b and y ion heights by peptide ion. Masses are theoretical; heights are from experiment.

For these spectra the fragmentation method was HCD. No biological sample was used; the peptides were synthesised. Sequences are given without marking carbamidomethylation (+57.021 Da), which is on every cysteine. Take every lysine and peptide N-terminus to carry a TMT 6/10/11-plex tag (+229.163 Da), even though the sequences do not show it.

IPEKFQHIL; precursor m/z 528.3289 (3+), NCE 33
245.186;5 "y2"
343.254;8 "b1"
382.245;4 "y3"
463.807;18 "b4^2+"
537.342;15 "b5^2+"
569.350;1 "b3"
601.371;100 "b6^2+"
620.866;3 "y8^2+"
669.900;37 "b7^2+"

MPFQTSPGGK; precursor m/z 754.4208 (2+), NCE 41
361.211;71 "b1"
376.276;14 "y1"
433.297;12 "y2"
458.263;8 "b2"
490.319;13 "y3"
587.371;100 "y4"
605.332;9 "b3"
674.403;29 "y5"
733.390;12 "b4"
775.451;16 "y6"
834.438;6 "b5"
903.510;5 "y7"
921.470;3 "b6"
1050.578;3 "y8"
1147.631;9 "y9"

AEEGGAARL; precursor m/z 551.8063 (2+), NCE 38
132.102;7 "y1"
288.203;7 "y2"
301.207;35 "b1"
359.240;4 "y3"
430.250;39 "b2"
486.259;69 "b8^2+"
487.299;7 "y5"
544.320;58 "y6"
559.292;46 "b3"
616.314;14 "b4"
673.335;89 "b5"
744.373;100 "b6"
802.405;29 "y8"
815.410;56 "b7"

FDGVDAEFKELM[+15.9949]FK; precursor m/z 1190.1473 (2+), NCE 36
376.276;38 "y1"
377.239;17 "b1"
492.266;87 "b2"
523.344;30 "y2"
549.287;19 "b3"
648.355;18 "b4"
670.380;7 "y3"
708.920;3 "y7^2+"
734.398;5 "b9^2+"
763.382;100 "b5"
783.464;7 "y4"
798.919;22 "b10^2+"
808.960;13 "y9^2+"
855.461;16 "b11^2+"
912.506;57 "y5"
928.979;4 "b12^2+"
944.518;13 "y12^2+"
963.462;28 "b7"
1002.513;3 "b13^2+"
1110.531;10 "b8"
1269.764;3 "y6"
1416.833;3 "y7"
1467.788;10 "b9"
1596.831;16 "b10"
1616.912;5 "y9"
1709.915;8 "b11"